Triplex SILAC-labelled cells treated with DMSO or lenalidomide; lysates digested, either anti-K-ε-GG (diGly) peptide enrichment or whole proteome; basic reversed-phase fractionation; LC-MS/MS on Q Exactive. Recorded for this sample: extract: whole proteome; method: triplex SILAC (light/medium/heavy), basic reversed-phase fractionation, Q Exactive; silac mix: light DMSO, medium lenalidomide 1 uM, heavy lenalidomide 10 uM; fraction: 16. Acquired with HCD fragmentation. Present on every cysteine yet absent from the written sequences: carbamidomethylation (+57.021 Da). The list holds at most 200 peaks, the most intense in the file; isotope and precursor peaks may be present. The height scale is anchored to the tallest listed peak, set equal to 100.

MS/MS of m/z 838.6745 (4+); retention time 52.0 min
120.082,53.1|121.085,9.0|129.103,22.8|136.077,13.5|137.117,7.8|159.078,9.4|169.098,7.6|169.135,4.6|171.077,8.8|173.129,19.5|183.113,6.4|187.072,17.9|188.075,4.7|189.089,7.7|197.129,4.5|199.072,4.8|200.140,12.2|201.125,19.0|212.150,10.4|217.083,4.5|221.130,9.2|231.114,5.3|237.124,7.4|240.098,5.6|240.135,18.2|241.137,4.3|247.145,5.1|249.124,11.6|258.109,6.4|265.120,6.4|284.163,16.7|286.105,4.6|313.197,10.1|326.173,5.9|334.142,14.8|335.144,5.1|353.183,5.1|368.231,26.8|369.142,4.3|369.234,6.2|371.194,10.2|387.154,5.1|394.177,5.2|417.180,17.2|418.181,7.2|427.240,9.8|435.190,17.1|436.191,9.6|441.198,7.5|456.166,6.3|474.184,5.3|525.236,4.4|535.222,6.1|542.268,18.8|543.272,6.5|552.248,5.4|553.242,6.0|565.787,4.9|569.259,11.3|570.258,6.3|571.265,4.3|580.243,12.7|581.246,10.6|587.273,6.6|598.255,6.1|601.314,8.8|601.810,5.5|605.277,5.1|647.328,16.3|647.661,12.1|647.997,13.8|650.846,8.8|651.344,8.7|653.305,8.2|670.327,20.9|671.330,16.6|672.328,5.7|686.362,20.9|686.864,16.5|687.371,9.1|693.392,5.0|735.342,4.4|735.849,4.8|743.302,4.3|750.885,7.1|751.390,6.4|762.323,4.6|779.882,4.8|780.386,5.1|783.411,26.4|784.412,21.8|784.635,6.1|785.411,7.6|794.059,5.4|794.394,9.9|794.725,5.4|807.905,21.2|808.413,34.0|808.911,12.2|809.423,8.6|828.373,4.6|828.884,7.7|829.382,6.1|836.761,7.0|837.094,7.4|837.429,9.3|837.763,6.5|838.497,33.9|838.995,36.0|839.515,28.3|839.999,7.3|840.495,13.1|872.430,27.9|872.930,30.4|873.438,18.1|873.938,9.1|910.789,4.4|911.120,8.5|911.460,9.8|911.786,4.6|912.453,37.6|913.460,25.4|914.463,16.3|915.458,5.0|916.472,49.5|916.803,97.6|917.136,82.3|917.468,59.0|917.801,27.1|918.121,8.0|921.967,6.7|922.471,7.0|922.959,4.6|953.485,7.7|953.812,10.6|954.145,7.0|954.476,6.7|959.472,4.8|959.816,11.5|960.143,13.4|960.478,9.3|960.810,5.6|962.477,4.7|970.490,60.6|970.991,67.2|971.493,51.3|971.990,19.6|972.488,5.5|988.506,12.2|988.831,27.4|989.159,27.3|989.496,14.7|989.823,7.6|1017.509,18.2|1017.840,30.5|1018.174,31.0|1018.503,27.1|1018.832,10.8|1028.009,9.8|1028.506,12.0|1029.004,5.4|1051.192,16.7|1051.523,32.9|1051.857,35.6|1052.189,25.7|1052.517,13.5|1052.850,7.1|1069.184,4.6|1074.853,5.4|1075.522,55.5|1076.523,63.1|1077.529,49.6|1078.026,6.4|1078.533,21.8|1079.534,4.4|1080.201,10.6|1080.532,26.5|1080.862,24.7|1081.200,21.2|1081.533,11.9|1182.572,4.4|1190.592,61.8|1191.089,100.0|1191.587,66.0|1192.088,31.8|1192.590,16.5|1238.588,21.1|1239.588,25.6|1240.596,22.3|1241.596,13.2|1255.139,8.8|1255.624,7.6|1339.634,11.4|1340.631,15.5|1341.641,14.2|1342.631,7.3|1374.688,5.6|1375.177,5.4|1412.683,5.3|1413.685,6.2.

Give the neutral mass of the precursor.
The neutral mass is 3350.669 Da, from (m/z − 1.00728) × 4.

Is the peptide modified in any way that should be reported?
No, there is none to report.

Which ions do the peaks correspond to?
y(9)^2 565.787; y(10)^2 601.314; y(11)^2 650.846; y(12)^2 686.362; y(13)^2 750.885; y(14)^2 807.905; y(15)^2 872.430; y(16)^2 921.967; y(17)^2 970.490; y(17)^3 647.328; y(18)^2 1028.009; y(21)^2 1190.592; y(21)^3 794.059; y(22)^3 836.761; y(25)^3 916.472; y(26)^3 959.472; y(27)^3 988.506; y(28)^3 1017.509; y(29)^3 1051.192; y(30)^3 1080.201; b(2) 201.125; b(6) 605.277; b(14) 1412.683; b(2)-H2O 183.113; b(3)-H2O 284.163; b(4)-H2O 371.194; b(6)-H2O 587.273; b(26)-H2O^2 1339.634; a(2) 173.129; internal-PAA 240.135; internal-PEV 326.173; internal-PAAK 368.231; internal-PEVD 441.198; internal-PVENE 569.259; F immonium 120.082; F immonium isotope 121.085; internal-PAA isotope 241.137; internal-PAAK isotope 369.234; internal-PVENE isotope 570.258; internal-PVENE 2nd isotope 571.265; y(10)^2 isotope 601.810; y(17)^3 isotope 647.661; y(17)^3 2nd isotope 647.997; y(11)^2 isotope 651.344; y(12)^2 isotope 686.864; y(12)^2 2nd isotope 687.371; y(13)^2 isotope 751.390; y(21)^3 isotope 794.394; y(21)^3 2nd isotope 794.725; y(14)^2 isotope 808.413; y(14)^2 2nd isotope 808.911; y(22)^3 isotope 837.094; y(22)^3 2nd isotope 837.429; y(22)^3 3rd isotope 837.763; y(15)^2 isotope 872.930; y(15)^2 2nd isotope 873.438; y(15)^2 3rd isotope 873.938; y(25)^3 isotope 916.803; y(25)^3 2nd isotope 917.136; y(25)^3 3rd isotope 917.468; y(16)^2 isotope 922.471; y(17)^2 isotope 970.991; y(17)^2 2nd isotope 971.493; y(17)^2 3rd isotope 971.990; y(28)^3 isotope 1017.840; y(28)^3 2nd isotope 1018.174; y(28)^3 3rd isotope 1018.503; y(18)^2 isotope 1028.506; y(18)^2 2nd isotope 1029.004; y(29)^3 isotope 1051.523; y(29)^3 2nd isotope 1051.857; y(29)^3 3rd isotope 1052.189; y(30)^3 isotope 1080.532; y(30)^3 2nd isotope 1080.862; y(30)^3 3rd isotope 1081.200; y(21)^2 isotope 1191.089; y(21)^2 2nd isotope 1191.587; y(21)^2 3rd isotope 1192.088; b(14) isotope 1413.685

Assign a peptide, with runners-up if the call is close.
LSTSSEPAAKPEVDPVENEAVAPEFTNRNPR [firm]

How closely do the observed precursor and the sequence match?
Error +9.2 ppm vs. calculated m/z 838.6667.

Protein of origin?
Large ribosomal subunit protein uL18m (MRPL18, Q9H0U6), residues 24 to 54.